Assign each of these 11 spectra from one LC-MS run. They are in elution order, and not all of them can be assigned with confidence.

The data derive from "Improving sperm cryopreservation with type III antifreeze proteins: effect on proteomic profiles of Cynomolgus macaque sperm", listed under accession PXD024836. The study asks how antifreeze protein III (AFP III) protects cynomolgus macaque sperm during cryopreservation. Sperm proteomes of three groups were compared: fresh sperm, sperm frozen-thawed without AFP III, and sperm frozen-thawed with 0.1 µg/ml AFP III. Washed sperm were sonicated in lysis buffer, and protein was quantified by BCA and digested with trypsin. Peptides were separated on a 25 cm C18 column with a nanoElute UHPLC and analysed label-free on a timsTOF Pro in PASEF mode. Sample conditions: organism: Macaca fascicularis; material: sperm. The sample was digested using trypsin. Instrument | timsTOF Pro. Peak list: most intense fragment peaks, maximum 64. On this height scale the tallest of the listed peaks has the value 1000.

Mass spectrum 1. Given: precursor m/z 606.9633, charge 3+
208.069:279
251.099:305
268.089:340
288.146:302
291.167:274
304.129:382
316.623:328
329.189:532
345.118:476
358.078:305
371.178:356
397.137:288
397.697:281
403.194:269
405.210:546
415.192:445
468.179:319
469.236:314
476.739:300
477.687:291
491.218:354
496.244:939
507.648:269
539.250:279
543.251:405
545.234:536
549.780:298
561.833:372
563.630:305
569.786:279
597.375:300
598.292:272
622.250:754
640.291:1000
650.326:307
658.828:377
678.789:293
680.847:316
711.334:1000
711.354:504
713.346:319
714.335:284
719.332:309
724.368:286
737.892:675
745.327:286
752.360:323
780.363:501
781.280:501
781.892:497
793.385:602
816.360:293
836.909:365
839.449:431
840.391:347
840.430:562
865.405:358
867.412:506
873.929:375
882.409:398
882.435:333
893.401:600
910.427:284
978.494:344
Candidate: SQSLSYASLK[Carbamyl]AGSHDPK
Certainty: 40%
Fragment ions: 496.244 -> y4, 640.291 -> y6 +GS, 711.334 -> y7 +A, 882.435 -> y8 +K[Carbamyl], 658.828 -> y12 2+, 836.909 -> b16 2+, 865.405 -> y8-NH3, 978.494 -> y9-NH3, 650.326 -> y12-NH3 2+, 793.385 -> y15-H2O 2+, 719.332 -> b7-H2O

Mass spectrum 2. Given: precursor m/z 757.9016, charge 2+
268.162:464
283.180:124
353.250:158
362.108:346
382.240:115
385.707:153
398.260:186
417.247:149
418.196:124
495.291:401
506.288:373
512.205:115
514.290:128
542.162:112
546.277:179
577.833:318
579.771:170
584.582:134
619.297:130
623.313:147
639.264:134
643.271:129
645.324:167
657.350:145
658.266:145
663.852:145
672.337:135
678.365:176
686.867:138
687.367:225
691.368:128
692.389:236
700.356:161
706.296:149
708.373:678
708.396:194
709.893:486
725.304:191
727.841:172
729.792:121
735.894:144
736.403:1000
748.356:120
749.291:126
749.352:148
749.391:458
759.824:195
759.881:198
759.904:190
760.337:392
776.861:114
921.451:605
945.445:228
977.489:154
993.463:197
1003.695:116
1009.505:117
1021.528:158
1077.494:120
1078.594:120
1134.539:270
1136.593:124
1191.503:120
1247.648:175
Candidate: VPAINVNDSVTKSK[Carbamyl]
Certainty: 50%
Other possibilities: VPAINVNDSVTK[Carbamyl]SK 40%
Fragment ions (first sequence): 506.288 -> y4, 692.389 -> y6 +SV, 921.451 -> y8 +ND, 1247.648 -> y11 +INV, 708.373 -> y13 2+ +PA, 268.162 -> b3 +VPA, 495.291 -> b5 +IN, 708.396 -> b7 +VN, 691.368 -> b7-NH3, 749.391 -> p-NH3 2+

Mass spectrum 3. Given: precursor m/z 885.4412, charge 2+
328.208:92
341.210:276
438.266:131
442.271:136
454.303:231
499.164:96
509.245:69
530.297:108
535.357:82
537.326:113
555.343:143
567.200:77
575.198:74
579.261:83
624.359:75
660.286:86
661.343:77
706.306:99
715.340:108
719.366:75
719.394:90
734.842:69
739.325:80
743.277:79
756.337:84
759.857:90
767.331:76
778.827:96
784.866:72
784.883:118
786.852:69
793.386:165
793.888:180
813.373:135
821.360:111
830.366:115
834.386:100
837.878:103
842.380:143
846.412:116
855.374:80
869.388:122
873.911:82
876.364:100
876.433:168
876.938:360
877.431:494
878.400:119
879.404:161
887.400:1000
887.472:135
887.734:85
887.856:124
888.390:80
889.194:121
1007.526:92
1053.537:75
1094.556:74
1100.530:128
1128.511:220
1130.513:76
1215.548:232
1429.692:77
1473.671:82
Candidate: AIGVLTSGGD[Dehydrated]AQGMNAAVR
Certainty: 35%
Fragment ions: 530.297 -> y5, 661.343 -> y6 +M, 846.412 -> y8 +QG, 1128.511 -> y12, 1215.548 -> y13 +S, 1429.692 -> y15 +LT, 715.340 -> y15 2+, 793.386 -> y17 2+ +GV, 341.210 -> b4, 454.303 -> b5 +L, 555.343 -> b6 +T, 784.883 -> y17-NH3 2+, 537.326 -> b6-H2O, 624.359 -> b7-H2O, 876.433 -> p-H2O 2+, 876.938 -> p-NH3 2+, 793.888 -> y17 2+ 13C

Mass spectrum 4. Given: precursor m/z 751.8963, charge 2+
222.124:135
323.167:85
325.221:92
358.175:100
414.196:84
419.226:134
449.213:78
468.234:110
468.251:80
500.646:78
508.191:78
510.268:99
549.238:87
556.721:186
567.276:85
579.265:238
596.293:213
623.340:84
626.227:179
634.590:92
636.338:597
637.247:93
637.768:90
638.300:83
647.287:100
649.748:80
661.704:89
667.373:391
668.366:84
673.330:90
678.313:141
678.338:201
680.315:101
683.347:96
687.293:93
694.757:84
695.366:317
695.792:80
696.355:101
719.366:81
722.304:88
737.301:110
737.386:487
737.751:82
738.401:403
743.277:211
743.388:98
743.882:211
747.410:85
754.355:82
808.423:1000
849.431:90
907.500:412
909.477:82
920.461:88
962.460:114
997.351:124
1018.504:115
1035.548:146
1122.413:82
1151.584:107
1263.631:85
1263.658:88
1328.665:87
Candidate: [Glu->pyro-Glu]-EKLDQVATAVYQR
Certainty: 65%
Fragment ions: 636.338 -> y5, 737.386 -> y6 +T, 808.423 -> y7 +A, 907.500 -> y8 +V, 1035.548 -> y9 +Q, 1263.658 -> y11 +LD, 468.234 -> b4, 596.293 -> b5 +Q, 695.366 -> b6 +V, 1328.665 -> b12, 449.213 -> y3-NH3, 719.366 -> y6-H2O, 1018.504 -> y9-NH3, 567.276 -> y10-NH3 2+, 222.124 -> b2-H2O, 579.265 -> b5-NH3, 678.338 -> b6-NH3, 849.431 -> b8-H2O, 920.461 -> b9-H2O, 510.268 -> b10-H2O 2+, 325.221 -> a3, 667.373 -> a6, 743.388 -> p-NH3 2+, 414.196 -> DQVA internal

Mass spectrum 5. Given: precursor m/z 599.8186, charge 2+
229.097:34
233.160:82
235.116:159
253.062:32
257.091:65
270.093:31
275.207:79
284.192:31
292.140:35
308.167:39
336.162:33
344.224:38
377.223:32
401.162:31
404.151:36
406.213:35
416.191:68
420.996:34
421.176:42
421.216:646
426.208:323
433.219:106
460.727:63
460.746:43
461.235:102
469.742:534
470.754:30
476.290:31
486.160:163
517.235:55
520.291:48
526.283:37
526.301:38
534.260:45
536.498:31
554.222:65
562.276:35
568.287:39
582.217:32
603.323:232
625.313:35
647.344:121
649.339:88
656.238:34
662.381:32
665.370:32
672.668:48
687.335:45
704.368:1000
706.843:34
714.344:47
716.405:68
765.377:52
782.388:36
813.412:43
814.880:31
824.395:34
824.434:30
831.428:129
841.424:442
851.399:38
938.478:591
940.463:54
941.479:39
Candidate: FIPHGLIMDR
Certainty: 99%
PTMs: none | Molecular formula: C55H87N15O13S | Calculated monoisotopic mass: 1197.6328 Da | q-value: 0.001
Fragment ions: 534.260 -> y4, 647.344 -> y5 +L, 704.368 -> y6 +G, 841.424 -> y7 +H, 421.216 -> y7 2+, 938.478 -> y8 +P, 469.742 -> y8 2+, 526.283 -> y9 2+ +I, 665.370 -> b6, 404.151 -> y3-NH3, 517.235 -> y4-NH3, 687.335 -> y6-NH3, 824.395 -> y7-NH3, 233.160 -> a2, 235.116 -> PH internal, 284.192 -> GLI internal, 308.167 -> HGL internal, 649.339 -> PHGLIM internal

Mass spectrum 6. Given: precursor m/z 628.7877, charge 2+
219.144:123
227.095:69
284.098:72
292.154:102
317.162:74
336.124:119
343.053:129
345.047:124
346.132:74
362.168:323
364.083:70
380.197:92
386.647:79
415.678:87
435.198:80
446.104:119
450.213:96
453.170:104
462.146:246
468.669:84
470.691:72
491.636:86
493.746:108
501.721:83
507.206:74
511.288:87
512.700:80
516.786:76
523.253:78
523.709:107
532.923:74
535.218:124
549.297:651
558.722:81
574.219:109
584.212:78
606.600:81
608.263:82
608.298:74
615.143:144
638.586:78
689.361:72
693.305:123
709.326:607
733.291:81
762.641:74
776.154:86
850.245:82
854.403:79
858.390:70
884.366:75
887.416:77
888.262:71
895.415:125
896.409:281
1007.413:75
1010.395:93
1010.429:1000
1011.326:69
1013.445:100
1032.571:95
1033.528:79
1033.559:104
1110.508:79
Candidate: FVDWC[Carbamidomethyl]PTGFK
Certainty: 80%
Fragment ions: 549.297 -> y5, 709.326 -> y6 +C[Carbamidomethyl], 1010.429 -> y8 +DW, 362.168 -> b3 +FVD, 219.144 -> a2

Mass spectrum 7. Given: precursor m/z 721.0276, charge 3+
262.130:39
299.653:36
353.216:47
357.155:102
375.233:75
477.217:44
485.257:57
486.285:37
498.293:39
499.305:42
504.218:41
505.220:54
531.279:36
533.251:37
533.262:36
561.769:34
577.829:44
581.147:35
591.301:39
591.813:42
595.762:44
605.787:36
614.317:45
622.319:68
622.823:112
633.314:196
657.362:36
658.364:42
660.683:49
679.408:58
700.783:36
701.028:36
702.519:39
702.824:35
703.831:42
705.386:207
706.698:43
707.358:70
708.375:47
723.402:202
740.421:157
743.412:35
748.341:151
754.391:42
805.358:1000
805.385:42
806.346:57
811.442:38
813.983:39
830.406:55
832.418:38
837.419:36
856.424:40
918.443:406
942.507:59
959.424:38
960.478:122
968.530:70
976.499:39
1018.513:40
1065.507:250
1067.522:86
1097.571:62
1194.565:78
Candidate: ELKPTK[Carbamyl]PMQFLGDEETVR
Certainty: 40%
Fragment ions: 375.233 -> y3 +TVR, 633.314 -> y5 +EE, 748.341 -> y6 +D, 805.358 -> y7 +G, 918.443 -> y8 +L, 1065.507 -> y9 +F, 533.262 -> y9 2+, 740.421 -> b6, 968.530 -> b8 +PM, 622.319 -> b10 2+ +QF, 702.824 -> y12-NH3 2+, 353.216 -> b3-H2O, 723.402 -> b6-NH3, 357.155 -> PMQ internal

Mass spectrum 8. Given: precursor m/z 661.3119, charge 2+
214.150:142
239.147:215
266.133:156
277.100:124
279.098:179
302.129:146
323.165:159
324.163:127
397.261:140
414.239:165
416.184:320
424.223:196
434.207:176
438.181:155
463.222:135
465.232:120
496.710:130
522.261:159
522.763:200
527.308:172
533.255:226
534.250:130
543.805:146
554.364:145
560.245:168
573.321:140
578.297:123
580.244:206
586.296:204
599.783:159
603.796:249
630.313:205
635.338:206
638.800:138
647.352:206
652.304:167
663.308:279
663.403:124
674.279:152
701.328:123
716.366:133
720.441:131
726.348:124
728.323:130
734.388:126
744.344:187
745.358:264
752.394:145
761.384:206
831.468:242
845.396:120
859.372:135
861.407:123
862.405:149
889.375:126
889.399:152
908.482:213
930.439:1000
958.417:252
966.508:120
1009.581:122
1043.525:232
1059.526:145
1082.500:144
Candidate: unknown

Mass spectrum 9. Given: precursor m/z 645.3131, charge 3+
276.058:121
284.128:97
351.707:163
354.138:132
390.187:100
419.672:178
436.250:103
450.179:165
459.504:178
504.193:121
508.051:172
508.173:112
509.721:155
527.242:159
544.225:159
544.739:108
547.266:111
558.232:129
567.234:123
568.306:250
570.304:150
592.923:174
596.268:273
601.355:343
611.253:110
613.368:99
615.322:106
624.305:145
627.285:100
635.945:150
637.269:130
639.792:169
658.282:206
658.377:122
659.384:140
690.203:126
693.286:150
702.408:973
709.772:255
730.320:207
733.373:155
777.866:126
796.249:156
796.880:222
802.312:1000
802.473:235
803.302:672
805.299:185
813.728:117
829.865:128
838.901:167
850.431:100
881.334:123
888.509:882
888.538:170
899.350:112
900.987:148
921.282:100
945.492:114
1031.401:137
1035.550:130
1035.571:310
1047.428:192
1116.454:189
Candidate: RPSAN[Deamidated]C[Carbamidomethyl]DPFSVTEALIR
Certainty: 40%
Fragment ions: 601.355 -> y5, 702.408 -> y6 +T, 351.707 -> y6 2+, 888.509 -> y8 +SV, 1035.571 -> y9 +F, 527.242 -> b5, 802.312 -> b7 +C[Carbamidomethyl]D, 899.350 -> b8 +P, 450.179 -> b8 2+, 567.234 -> b10 2+ +FS, 436.250 -> y8-NH3 2+, 615.322 -> y11-H2O 2+, 881.334 -> b8-H2O, 1116.454 -> b10-NH3, 558.232 -> b10-H2O 2+, 658.282 -> b12-H2O 2+

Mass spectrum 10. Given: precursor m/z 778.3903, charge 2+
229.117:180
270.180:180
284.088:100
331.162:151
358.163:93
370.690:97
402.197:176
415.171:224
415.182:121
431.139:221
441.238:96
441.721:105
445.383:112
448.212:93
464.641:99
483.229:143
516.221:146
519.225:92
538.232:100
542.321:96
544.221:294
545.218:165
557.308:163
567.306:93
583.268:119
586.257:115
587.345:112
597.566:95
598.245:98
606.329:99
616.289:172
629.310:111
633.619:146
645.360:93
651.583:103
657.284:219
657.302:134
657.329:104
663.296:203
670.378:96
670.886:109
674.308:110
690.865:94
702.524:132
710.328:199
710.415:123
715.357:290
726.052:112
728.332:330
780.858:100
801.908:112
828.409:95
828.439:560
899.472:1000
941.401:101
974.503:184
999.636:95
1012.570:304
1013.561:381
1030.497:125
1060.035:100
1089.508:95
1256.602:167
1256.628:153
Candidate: DLADELALVDVAS[Dehydrated]DK
Certainty: 45%
Other possibilities: DLADELALVDVASD[Dehydrated]K 45%
Fragment ions (first sequence): 331.162 -> y3 +S[Dehydrated]DK, 402.197 -> y4 +A, 616.289 -> y6 +DV, 715.357 -> y7 +V, 828.439 -> y8 +L, 899.472 -> y9 +A, 1012.570 -> y10 +L, 1256.628 -> y12 +DE, 229.117 -> b2 +DL, 415.182 -> b4 +AD, 544.221 -> b5 +E, 657.302 -> b6 +L, 728.332 -> b7 +A, 441.238 -> y9-H2O 2+, 441.721 -> y9-NH3 2+, 710.328 -> b7-H2O, 629.310 -> a6

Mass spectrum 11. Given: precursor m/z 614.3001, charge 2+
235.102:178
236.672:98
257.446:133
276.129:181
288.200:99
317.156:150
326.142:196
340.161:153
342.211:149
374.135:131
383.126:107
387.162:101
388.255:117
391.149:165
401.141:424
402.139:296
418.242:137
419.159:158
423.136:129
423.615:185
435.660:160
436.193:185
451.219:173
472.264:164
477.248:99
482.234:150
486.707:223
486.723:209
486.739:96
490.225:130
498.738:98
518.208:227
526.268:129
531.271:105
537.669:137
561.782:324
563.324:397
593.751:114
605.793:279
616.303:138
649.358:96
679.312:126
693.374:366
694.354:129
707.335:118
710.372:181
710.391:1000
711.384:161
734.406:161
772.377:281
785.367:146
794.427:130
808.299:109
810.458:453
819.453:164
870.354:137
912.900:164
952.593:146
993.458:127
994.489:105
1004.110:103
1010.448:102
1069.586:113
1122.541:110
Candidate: DFSS[Dehydrated]VFQFLR
Certainty: 10%
Other possibilities: DFS[Dehydrated]SVFQFLR 10%; D[Dehydrated]FSSVFQFLR 10%
Fragment ions (first sequence): 288.200 -> y2 +LR, 563.324 -> y4 +QF, 710.391 -> y5 +F, 419.159 -> b4, 418.242 -> y3-NH3, 693.374 -> y5-NH3, 401.141 -> b4-H2O, 605.793 -> p-NH3 2+